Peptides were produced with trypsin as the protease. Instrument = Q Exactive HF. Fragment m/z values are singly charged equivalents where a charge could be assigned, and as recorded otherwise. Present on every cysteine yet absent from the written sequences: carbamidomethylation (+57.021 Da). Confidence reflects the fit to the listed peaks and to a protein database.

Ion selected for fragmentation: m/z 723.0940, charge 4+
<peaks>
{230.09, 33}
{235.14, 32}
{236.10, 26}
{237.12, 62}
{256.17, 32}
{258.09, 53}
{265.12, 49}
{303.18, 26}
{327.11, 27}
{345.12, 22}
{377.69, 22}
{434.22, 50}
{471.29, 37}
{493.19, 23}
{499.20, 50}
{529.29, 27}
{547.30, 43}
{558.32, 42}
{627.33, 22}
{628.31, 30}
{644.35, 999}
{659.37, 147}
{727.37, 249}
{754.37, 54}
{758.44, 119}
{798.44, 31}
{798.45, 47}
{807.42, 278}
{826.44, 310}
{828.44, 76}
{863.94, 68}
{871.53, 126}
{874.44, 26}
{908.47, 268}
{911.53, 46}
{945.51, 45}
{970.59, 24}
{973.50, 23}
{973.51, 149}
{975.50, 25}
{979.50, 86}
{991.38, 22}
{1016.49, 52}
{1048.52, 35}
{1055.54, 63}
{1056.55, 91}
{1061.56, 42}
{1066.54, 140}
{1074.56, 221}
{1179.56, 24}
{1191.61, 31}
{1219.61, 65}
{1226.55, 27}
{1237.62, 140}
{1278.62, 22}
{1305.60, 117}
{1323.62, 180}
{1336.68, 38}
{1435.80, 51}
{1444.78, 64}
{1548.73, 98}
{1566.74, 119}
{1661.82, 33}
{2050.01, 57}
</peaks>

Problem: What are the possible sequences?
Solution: VVDREQVFTYVDDPCSATYPLMQR
Assignment confidence: secure, 99%
Other possibilities: none

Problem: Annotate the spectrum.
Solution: 230.09 is internal PC-CO, 237.12 is internal TY-CO, 258.09 is internal PC, 265.12 is internal TY, 303.18 is y2, 327.11 is internal PCS-H2O, 345.12 is internal PCS, 434.22 is y3, 493.19 is internal YVDD, 547.30 is y4, 627.33 is y5-NH3, 644.35 is y5, 727.37 is b6, 798.44 is a7, 807.42 is y6, 826.44 is b7, 908.47 is y7, 945.51 is a8, 973.51 is b8, 979.50 is y8, 1048.52 is y9-H2O, 1056.55 is b9-H2O, 1066.54 is y9, 1074.56 is b9, 1219.61 is b10-H2O, 1237.62 is b10, 1305.60 is y11-H2O, 1323.62 is y11, 1336.68 is b11, 1548.73 is b13-H2O, 1566.74 is b13

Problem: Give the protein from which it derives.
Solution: Phenylalanine ammonia-lyase 2 (PAL2, P45724), residues 570 to 593 (not unique: other genes encoding it, 2).

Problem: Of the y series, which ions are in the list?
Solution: y2, y3, y4, y5, y6, y7, y8, y9 and y11.